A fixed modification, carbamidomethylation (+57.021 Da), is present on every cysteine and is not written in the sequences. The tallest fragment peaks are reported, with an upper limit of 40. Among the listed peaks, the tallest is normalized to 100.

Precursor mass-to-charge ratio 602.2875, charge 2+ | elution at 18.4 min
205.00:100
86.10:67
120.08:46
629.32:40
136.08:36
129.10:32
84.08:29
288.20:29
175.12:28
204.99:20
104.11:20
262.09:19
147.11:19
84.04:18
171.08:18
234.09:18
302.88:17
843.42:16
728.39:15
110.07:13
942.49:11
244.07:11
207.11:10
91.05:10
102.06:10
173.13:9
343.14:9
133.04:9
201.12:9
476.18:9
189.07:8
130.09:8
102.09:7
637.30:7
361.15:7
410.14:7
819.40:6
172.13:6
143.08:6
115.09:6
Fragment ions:
imm(E-18): 84.04
imm(L/I): 86.10
imm(E): 102.06
a1: 133.04
y1: 175.12
a2: 234.09
b2-18: 244.07
b2: 262.09
y2: 288.20
b3-18: 343.14
b3: 361.15
b4: 476.18
y5: 629.32
y6: 728.39
y7: 843.42
y8: 942.49
Likeliest peptide: CTVDVPEDLR
Chance of being right: 0.99
Modifications: only the fixed ones; Chemical formula: C49H82N14O19S; Error: +0.3 ppm; Matched intensity: 41%; Bond coverage: 6 of 9; Protein match: RNA-binding protein FXR1 (Fxr1, Q61584); Precursor neutral mass: 1202.560 Da

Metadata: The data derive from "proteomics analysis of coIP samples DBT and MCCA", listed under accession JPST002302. This sample is of Mus musculus origin. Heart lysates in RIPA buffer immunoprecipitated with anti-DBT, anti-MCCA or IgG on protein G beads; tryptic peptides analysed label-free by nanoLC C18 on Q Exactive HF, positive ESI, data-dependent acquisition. Proteins were subjected to digestion with trypsin. The experiment used HCD for fragmentation.